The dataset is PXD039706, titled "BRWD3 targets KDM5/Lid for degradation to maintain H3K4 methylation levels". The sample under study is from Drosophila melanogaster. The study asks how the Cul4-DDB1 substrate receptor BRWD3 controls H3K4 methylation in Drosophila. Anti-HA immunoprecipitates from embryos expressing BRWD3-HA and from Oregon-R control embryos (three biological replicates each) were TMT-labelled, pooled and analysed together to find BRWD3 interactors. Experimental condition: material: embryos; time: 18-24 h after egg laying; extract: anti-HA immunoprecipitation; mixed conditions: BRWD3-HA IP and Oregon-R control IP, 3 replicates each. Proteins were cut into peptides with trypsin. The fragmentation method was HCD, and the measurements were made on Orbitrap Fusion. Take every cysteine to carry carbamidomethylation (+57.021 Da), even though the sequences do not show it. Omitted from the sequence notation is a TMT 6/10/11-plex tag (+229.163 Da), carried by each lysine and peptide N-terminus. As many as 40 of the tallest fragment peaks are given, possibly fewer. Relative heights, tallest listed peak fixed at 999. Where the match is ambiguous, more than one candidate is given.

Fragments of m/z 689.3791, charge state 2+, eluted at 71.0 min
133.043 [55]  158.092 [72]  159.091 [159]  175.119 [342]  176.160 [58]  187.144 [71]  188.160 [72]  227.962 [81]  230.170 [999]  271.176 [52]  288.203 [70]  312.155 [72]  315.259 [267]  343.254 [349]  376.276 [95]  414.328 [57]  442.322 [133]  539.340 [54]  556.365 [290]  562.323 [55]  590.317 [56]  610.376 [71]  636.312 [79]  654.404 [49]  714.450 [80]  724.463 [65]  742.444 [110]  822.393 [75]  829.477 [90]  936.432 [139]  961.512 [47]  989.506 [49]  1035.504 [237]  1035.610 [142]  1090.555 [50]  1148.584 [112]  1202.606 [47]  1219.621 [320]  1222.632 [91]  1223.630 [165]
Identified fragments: {"Imm-C(cam)": 133.043, "y1-17": 158.092, "Imm-W": 159.091, "y1": 175.119, "intact tag": 230.170, "y2-17": 271.176, "y2": 288.203, "a1": 315.259, "b1": 343.254, "a2": 414.328, "b2": 442.322, "b3-17": 539.340, "b3": 556.365, "y5": 636.312, "a4": 714.450, "b4": 742.444, "y6": 822.393, "b5": 829.477, "y7": 936.432, "a6": 961.512, "b6": 989.506, "y8": 1035.504, "b7": 1090.555}
Sequences that fit: {"LVNWSCTLR": "99%"}
Mods: only the fixed ones | Monoisotopic mass: 1376.7437 Da | Mass error: -0.1 ppm | Share of listed intensity explained: 70% | Bond coverage: 8 of 8 | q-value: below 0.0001 | Neutral mass: 1376.744 Da | Order not shown by the fragments: none